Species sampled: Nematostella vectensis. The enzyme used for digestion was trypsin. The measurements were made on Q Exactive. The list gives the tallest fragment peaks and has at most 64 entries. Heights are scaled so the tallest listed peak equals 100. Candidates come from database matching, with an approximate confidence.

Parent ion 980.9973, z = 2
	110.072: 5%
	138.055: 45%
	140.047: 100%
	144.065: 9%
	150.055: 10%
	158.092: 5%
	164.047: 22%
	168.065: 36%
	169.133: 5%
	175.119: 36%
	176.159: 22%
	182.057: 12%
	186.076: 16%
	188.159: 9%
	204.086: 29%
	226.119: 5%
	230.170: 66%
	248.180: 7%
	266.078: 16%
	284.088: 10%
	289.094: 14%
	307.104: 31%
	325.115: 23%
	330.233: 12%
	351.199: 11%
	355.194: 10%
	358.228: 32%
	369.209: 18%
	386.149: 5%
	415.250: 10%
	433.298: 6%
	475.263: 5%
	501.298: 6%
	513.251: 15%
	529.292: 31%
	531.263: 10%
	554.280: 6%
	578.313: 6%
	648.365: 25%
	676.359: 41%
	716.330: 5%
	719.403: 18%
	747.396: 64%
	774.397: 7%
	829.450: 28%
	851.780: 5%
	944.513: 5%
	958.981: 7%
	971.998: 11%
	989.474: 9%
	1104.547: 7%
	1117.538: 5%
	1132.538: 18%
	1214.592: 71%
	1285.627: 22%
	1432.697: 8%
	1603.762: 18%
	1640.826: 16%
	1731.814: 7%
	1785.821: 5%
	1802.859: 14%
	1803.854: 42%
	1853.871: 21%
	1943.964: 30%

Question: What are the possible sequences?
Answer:
1. (+229.16)-QGNFAPQC(+57.02)PGTVTAQR (near certain, 99%)

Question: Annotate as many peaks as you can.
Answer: [(158.092, "y1-NH3"), (175.119, "y1"), (230.170, "tag ion"), (330.233, "a1"), (355.194, "PGTV internal"), (358.228, "b1"), (386.149, "PQC(+57.02) internal"), (415.250, "b2"), (475.263, "y4"), (501.298, "a3"), (529.292, "b3"), (648.365, "a4"), (676.359, "b4"), (719.403, "a5"), (747.396, "b5"), (829.450, "y8"), (971.998, "parent-H2O 2+"), (989.474, "y9"), (1104.547, "a8"), (1117.538, "y10"), (1132.538, "b8"), (1214.592, "y11"), (1285.627, "y12"), (1432.697, "y13"), (1603.762, "y15")]

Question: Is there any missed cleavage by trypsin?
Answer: None.

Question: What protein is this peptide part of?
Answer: EGF-like domain-containing protein (NEMVEDRAFT_v1g24372, A7SBY7), residues 49 to 64.

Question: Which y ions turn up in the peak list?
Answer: y1, y4, y8, y9, y10, y11, y12, y13 and y15.